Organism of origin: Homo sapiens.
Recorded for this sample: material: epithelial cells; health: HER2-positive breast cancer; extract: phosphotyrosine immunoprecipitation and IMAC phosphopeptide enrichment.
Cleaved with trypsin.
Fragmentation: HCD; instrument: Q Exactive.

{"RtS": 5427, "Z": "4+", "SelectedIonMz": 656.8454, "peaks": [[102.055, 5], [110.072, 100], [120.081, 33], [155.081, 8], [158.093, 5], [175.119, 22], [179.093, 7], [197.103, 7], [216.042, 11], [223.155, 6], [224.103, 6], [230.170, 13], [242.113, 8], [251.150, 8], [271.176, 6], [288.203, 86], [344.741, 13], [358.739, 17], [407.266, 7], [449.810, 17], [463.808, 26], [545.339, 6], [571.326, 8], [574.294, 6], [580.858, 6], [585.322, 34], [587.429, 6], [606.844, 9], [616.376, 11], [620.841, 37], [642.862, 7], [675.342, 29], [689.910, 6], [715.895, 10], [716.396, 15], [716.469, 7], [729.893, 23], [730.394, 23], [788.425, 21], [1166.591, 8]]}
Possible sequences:
1) [+229.1629]-K[+229.1629]EPLY[+79.9663]AAFPGSHLTNGDLR: 95%
2) [+229.1629]-K[+229.1629]EPLYAAFPGS[+79.9663]HLTNGDLR: 5%
Same sequence; the site is what is uncertain.
PTMs: a TMT 6/10/11-plex tag on the N-terminus, a TMT 6/10/11-plex tag on K1 and phosphorylation on Y5 | Theoretical neutral mass: 2623.3565 Da | Explained intensity: 82% | Cleavages seen: 12 of 18 | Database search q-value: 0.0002 | Protein: SRC kinase signaling inhibitor 1 (SRCIN1, Q9C0H9) | Protein positions: 260-278 | Residues whose order the peaks leave open: A7-F8, P9-H12, N15-D17
Fragment matches, taking the likeliest candidate:
y1: 175.119
y2: 288.203
y5: 574.294
y6: 675.342
y7: 788.425
y11: 1166.591
b1: 587.429
b2: 716.469
b2++: 358.739
b3++: 407.266
b4++: 463.808
b5++: 585.322
b6++: 620.841
b8++: 729.893
y1-NH3: 158.093
y2-NH3: 271.176
int(PG): 155.081
int(HL-CO): 223.155
int(PGS-H2O): 224.103
int(PGS): 242.113
int(HL): 251.150
immonium E: 102.055
immonium H: 110.072
immonium F: 120.081
immonium Y(ph): 216.042
cleaved tag: 230.170
b8++ 13C: 730.394